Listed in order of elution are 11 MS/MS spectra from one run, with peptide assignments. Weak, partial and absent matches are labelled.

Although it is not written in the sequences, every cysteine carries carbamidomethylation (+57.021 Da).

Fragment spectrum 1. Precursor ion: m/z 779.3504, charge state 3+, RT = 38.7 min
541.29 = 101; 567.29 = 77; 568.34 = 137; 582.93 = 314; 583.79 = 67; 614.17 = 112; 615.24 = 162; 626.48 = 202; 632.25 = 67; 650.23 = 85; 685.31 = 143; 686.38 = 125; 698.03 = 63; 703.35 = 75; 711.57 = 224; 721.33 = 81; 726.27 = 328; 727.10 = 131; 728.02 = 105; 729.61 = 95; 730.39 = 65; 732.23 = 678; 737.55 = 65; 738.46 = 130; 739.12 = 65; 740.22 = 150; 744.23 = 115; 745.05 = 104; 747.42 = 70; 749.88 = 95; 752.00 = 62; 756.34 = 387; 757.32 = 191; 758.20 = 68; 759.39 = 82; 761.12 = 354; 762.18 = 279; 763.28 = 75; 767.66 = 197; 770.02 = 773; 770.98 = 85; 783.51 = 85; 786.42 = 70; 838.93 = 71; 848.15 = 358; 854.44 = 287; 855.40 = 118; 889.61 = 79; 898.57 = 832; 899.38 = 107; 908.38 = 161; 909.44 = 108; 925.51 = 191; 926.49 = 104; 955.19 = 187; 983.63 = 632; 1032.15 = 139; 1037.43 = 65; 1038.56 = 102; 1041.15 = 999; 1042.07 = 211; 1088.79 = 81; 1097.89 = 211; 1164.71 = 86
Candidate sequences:
1. AAIDGLTNTEDDDGKEN(deam)GDASVK, 0.60
2. AAIDGLTN(deam)TEDDDGKENGDASVK, 0.10
Measured neutral mass: 2335.029 Da
Assigned peaks (first sequence): y(20) 2+ 1041.15 | y(17) 2+ 898.57 | y(21) 3+ 732.23 | y(19) 2+ 983.63 | b(8) 756.34 | y(16) 2+ 848.15 | b(8) 13C 757.32 | y(18) 2+ 955.19 | y(14) 2+ 740.22 | b(8)-H2O 738.46 | b(6) 541.29 | y(16)-H2O 2+ 838.93

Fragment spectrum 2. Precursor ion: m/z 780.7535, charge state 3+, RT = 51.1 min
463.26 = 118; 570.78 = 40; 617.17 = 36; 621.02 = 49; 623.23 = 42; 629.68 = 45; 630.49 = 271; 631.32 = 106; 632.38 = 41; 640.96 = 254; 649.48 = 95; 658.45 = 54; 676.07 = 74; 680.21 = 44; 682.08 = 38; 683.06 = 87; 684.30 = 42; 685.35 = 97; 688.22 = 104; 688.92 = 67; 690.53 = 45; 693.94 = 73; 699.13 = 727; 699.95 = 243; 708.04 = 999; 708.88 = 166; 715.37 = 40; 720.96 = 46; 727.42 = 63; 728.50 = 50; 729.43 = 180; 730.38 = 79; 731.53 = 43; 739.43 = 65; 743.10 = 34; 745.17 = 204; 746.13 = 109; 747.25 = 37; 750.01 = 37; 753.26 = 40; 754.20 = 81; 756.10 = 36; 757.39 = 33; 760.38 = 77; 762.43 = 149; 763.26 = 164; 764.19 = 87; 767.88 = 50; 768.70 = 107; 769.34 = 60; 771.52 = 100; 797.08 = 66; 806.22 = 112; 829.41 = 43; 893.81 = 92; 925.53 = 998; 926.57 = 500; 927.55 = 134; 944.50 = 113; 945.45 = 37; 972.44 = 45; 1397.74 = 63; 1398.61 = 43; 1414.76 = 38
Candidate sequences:
1. QPLIHSQNAPATGVPVPTLDQR selected as M+1, 0.90
Elemental formula: C102H167N31O32
Calculated mass: 2338.2393 Da
Bond coverage: 5 of 21
Measured neutral mass: 2339.239 Da (M+1 peak)
Assigned peaks: b(14) 2+ 708.04 | y(8) 925.53 | b(14)-H2O 2+ 699.13 | y(8) 13C 926.57 | y(6) 729.43 | y(8) 2+ 463.26 | y(18) 2+ 944.50 | b(16) 2+ 806.22 | y(15) 2+ 768.70 | b(13)-H2O 2+ 649.48 | y(6) 13C 730.38 | y(13) 2+ 676.07 | b(14)-NH3 1397.74 | b(9)-NH3 972.44 | b(14)-NH3 13C 1398.61 | b(14) 1414.76

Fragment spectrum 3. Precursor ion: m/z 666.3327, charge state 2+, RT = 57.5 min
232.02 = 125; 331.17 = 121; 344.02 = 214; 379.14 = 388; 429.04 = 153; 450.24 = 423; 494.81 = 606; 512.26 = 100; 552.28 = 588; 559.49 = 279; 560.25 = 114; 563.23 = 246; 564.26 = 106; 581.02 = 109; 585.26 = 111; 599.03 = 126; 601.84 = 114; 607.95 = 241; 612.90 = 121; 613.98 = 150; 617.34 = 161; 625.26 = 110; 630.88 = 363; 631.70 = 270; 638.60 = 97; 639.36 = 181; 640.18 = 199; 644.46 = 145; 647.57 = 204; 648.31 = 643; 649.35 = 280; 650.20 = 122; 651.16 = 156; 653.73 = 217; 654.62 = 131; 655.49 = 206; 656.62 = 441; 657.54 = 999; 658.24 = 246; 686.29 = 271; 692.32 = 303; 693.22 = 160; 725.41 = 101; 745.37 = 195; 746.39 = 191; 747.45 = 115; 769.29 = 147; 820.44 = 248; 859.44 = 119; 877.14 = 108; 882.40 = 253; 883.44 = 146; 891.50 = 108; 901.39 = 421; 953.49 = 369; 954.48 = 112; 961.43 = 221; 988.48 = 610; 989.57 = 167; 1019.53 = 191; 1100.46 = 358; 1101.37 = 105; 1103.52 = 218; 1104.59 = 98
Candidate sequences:
1. LDDPAQELAFGR, 0.99
Elemental formula: C58H90N16O20
Calculated mass: 1330.6517 Da
Mass error: -0.7 ppm
Bond coverage: 9 of 11
Measured neutral mass: 1330.651 Da
Assigned peaks: parent-H2O 2+ 657.54 | y(9) 988.48 | y(9) 2+ 494.81 | y(10) 2+ 552.28 | y(4) 450.24 | y(3) 379.14 | b(9) 953.49 | b(10) 1100.46 | y(6) 692.32 | b(8) 882.40 | y(7) 820.44 | y(5) 563.23 | y(10) 1103.52 | b(3) 344.02 | b(6) 640.18 | y(9) 13C 989.57 | y(6) 13C 693.22 | b(7) 769.29 | b(8) 13C 883.44 | y(2) 232.02 | b(9) 13C 954.48 | y(8) 891.50 | y(5) 13C 564.26 | b(10) 13C 1101.37 | b(5) 512.26 | y(10) 13C 1104.59

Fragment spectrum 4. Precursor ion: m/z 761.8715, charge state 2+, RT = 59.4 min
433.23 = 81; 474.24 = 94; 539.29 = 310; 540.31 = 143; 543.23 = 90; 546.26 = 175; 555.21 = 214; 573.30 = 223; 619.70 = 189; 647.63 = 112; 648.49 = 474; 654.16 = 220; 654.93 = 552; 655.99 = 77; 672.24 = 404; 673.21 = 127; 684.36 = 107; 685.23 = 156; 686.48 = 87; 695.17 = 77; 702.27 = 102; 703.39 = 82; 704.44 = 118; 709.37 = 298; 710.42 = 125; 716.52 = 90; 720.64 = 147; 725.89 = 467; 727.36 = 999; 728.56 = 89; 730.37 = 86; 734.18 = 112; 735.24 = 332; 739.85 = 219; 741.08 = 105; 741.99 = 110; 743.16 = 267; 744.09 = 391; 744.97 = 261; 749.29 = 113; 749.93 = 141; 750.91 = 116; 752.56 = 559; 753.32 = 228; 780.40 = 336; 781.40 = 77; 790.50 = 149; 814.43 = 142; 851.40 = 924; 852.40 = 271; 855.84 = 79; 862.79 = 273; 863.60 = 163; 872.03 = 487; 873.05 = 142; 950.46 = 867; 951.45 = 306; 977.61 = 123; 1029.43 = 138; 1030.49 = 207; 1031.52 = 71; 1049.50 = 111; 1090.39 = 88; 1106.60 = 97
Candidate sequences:
1. VDSN(deam)GVVAAYLEER, 0.95
Elemental formula: C65H103N17O25
Calculated mass: 1521.7311 Da
Mass error: -1.7 ppm
Bond coverage: 9 of 13
Measured neutral mass: 1521.728 Da
Assigned peaks: y(7) 851.40 | y(8) 950.46 | parent-H2O 2+ 752.56 | y(12) 2+ 654.93 | b(7) 672.24 | y(6) 780.40 | y(8) 13C 951.45 | y(5) 709.37 | y(7) 13C 852.40 | b(6) 573.30 | b(6)-H2O 555.21 | y(4) 546.26 | b(9) 814.43 | b(7) 13C 673.21 | y(5) 13C 710.42 | y(9) 1049.50 | y(10) 1106.60 | b(5) 474.24 | y(3) 433.23 | y(6) 13C 781.40

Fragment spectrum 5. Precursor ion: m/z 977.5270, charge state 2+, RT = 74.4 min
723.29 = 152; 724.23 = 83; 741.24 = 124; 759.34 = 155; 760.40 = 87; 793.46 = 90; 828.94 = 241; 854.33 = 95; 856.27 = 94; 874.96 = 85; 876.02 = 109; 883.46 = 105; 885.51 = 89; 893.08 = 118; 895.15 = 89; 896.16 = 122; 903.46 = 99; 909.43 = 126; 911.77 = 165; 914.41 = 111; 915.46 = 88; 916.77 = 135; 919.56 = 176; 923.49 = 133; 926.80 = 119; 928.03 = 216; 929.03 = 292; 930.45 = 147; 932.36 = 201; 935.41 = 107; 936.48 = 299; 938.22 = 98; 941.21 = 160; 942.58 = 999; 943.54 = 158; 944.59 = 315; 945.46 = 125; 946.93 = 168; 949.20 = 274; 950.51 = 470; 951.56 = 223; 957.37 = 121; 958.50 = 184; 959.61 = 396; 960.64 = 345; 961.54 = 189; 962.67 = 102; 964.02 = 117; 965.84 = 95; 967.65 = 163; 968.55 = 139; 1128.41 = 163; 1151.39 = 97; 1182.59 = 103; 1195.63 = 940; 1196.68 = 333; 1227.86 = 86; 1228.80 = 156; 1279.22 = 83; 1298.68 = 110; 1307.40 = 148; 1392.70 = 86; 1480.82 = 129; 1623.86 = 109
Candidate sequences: unknown
Measured neutral mass: 1953.039 Da

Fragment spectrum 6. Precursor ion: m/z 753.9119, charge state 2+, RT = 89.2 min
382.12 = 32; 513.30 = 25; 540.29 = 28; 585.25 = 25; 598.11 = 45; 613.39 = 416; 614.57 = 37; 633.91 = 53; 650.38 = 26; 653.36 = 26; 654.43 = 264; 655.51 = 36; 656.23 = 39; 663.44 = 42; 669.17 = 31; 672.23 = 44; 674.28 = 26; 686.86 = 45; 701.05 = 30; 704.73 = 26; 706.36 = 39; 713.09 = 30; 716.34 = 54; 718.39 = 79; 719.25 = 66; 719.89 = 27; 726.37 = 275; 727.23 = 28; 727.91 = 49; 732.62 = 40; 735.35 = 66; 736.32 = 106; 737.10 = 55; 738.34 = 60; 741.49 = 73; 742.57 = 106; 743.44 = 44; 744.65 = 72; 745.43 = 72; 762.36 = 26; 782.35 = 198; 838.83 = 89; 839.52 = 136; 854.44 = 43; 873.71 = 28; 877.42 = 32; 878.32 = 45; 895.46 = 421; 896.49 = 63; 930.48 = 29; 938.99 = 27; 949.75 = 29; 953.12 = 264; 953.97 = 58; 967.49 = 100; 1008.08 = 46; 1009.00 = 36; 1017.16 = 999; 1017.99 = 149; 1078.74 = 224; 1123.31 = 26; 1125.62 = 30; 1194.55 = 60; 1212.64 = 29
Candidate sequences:
1. AAAGLGAAASLLSASLY, 0.75
Measured neutral mass: 1505.809 Da
Assigned peaks: b(9) 654.43 | b(12) 967.49 | b(10) 741.49 | b(11) 854.44 | b(9) 13C 655.51 | y(3) 382.12 | b(14) 1125.62 | b(15) 1212.64 | y(5) 540.29 | y(6) 653.36

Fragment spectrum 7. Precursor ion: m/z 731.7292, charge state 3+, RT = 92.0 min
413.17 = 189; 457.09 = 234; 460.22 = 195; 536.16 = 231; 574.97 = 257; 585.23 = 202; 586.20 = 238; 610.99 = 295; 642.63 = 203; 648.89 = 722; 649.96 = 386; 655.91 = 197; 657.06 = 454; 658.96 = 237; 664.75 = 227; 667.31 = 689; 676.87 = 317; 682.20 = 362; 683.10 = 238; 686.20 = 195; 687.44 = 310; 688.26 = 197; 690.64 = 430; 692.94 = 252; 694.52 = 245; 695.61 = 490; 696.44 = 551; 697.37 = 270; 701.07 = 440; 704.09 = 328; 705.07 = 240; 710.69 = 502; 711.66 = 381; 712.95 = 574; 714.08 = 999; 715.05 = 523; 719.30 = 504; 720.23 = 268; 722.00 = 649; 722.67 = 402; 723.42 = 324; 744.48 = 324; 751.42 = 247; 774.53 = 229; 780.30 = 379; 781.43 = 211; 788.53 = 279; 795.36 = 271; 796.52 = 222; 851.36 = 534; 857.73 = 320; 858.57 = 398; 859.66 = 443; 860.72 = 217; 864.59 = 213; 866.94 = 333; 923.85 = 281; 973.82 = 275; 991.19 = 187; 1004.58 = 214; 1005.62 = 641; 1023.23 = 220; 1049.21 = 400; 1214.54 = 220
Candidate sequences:
1. FAAALAAASPFDSLANTLLTAR selected as M+1, 0.90
Elemental formula: C99H158N26O30
Calculated mass: 2191.1637 Da
Bond coverage: 8 of 21
Measured neutral mass: 2192.166 Da (M+1 peak)
Assigned peaks: b(14) 2+ 667.31 | y(8) 859.66 | b(18) 2+ 866.94 | b(8) 687.44 | b(13) 2+ 610.99 | b(19) 2+ 923.85 | y(7) 788.53 | b(9) 774.53 | y(21) 2+ 1023.23 | y(8) 13C 860.72 | y(4) 460.22

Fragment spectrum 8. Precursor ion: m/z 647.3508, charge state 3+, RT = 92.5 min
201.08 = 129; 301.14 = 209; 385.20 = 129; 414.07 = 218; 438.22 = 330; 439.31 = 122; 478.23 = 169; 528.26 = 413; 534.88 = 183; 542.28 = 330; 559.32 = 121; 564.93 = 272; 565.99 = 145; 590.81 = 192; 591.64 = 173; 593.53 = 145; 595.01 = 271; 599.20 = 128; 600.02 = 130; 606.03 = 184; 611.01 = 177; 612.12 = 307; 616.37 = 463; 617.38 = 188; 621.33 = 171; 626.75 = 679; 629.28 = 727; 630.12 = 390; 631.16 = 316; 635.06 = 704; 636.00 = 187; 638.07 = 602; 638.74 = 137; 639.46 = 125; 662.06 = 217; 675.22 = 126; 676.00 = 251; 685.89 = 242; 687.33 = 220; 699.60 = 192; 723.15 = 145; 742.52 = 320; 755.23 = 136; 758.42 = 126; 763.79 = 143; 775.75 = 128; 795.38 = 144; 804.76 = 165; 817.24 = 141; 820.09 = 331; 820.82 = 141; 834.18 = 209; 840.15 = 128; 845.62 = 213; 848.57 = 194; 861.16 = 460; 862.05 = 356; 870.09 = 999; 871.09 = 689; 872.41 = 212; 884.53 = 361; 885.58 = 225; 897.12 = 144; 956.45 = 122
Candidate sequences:
1. SIALDIEELADNLQLGPK selected as M+1, 0.99
Elemental formula: C85H143N21O30
Calculated mass: 1938.0310 Da
Bond coverage: 11 of 17
Measured neutral mass: 1939.031 Da (M+1 peak)
Assigned peaks: y(16) 2+ 870.09 | b(10) 2+ 528.26 | y(8) 884.53 | b(15) 2+ 820.09 | y(5) 542.28 | b(7) 742.52 | y(8) 13C 885.58 | y(4) 414.07 | y(3) 301.14 | b(16) 2+ 848.57 | b(13) 2+ 699.60 | y(10) 2+ 534.88 | y(9) 2+ 478.23 | b(17) 2+ 897.12 | b(2) 201.08 | b(4) 385.20 | y(11) 2+ 599.20

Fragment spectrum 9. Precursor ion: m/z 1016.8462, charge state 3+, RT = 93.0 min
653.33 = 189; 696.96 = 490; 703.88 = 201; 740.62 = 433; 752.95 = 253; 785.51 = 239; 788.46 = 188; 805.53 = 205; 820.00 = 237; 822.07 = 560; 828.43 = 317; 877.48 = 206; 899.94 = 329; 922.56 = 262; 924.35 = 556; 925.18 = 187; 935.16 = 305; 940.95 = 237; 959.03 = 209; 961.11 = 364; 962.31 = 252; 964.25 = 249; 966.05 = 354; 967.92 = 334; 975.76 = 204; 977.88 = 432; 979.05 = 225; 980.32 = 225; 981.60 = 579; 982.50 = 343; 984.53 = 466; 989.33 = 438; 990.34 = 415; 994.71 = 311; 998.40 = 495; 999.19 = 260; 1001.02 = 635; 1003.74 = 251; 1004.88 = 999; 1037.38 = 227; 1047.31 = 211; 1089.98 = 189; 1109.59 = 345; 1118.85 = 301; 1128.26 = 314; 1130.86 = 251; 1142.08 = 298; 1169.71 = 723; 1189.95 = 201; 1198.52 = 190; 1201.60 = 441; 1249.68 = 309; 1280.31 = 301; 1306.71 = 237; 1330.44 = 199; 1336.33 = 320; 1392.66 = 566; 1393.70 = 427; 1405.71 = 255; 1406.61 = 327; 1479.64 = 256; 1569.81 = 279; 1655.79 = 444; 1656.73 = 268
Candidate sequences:
1. VLADTFFGPSDVGVYSPSVQNTLYLMAR selected as M+1, 0.90
Elemental formula: C139H211N33O42S
Calculated mass: 3046.5110 Da
Bond coverage: 9 of 27
Measured neutral mass: 3047.517 Da (M+1 peak)
Assigned peaks: y(8) 981.60 | y(12) 1392.66 | y(14) 2+ 822.07 | y(12) 2+ 696.96 | b(16) 1655.79 | y(13) 2+ 740.62 | y(12) 13C 1393.70 | b(19)-H2O 2+ 961.11 | y(9) 1109.59 | y(8) 13C 982.50 | y(16) 2+ 899.94 | b(25) 2+ 1336.33 | b(16) 2+ 828.43 | b(12) 1249.68 | b(16) 13C 1656.73 | y(13) 1479.64 | b(14) 1405.71 | b(13) 1306.71 | b(23) 2+ 1198.52 | y(5) 653.33

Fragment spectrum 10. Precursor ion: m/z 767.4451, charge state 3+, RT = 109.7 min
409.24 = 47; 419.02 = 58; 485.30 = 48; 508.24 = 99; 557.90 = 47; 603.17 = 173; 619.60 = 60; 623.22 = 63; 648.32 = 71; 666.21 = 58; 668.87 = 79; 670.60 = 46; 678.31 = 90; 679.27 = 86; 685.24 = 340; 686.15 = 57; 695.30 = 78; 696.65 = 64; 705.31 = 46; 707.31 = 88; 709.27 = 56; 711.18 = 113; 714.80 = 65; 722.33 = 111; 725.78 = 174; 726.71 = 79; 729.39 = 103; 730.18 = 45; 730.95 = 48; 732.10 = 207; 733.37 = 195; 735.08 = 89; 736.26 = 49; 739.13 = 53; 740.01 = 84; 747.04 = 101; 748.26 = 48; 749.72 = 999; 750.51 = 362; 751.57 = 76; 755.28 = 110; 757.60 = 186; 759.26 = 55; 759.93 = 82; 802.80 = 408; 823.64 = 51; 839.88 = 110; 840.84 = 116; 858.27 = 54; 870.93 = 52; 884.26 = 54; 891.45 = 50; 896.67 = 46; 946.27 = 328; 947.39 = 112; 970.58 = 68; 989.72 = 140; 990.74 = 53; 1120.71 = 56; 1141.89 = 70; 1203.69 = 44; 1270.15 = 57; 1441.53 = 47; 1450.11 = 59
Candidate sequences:
1. NPFVPIGALVTAGVLTAGLVSFR selected as M+1, 0.85
Elemental formula: C108H175N27O28
Calculated mass: 2298.3100 Da
Bond coverage: 8 of 22
Measured neutral mass: 2299.313 Da (M+1 peak)
Assigned peaks: y(7) 749.72 | b(17)-H2O 2+ 802.80 | b(20) 2+ 946.27 | b(15) 2+ 725.78 | b(21) 2+ 989.72 | b(18) 2+ 839.88 | y(4) 508.24 | y(6) 678.31 | b(13) 2+ 619.60 | b(15) 1450.11 | y(3) 409.24 | b(19) 2+ 896.67

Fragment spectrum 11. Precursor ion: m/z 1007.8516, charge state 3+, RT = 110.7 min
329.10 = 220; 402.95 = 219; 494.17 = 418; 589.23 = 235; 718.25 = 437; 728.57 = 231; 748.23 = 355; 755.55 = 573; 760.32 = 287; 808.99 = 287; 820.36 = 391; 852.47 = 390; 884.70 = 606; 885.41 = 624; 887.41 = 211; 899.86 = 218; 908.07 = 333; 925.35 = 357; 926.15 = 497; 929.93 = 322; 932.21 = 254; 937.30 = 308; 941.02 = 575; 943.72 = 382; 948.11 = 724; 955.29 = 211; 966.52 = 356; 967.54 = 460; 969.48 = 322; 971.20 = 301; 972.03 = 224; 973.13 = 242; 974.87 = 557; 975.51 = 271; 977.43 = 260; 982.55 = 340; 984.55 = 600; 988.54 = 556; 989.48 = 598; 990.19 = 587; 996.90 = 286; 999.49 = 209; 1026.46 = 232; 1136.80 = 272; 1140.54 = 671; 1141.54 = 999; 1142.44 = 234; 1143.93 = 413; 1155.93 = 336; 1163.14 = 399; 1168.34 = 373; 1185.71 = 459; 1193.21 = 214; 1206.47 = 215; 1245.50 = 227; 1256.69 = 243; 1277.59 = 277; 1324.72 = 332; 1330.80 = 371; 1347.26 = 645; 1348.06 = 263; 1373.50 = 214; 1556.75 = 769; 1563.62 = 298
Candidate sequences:
1. EVQAGGQVTVVQSLLEELPGQFLEYMR selected as M+1, 0.60
Measured neutral mass: 3020.533 Da (M+1 peak)
Assigned peaks: y(9) 1140.54 | b(17) 2+ 884.70 | b(19) 2+ 989.48 | b(18) 2+ 941.02 | b(15) 2+ 755.55 | b(16) 2+ 820.36 | b(9)-H2O 852.47 | b(22) 2+ 1155.93 | b(10) 969.48 | y(16) 2+ 977.43 | b(18)-H2O 2+ 932.21 | y(17) 2+ or y(8)-NH3 1026.46 | a(3) 329.10

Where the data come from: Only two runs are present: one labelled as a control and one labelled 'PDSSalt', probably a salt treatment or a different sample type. The digestion used trypsin. Peptide fragmentation: CID. Fragment tolerance: 0.5 m/z.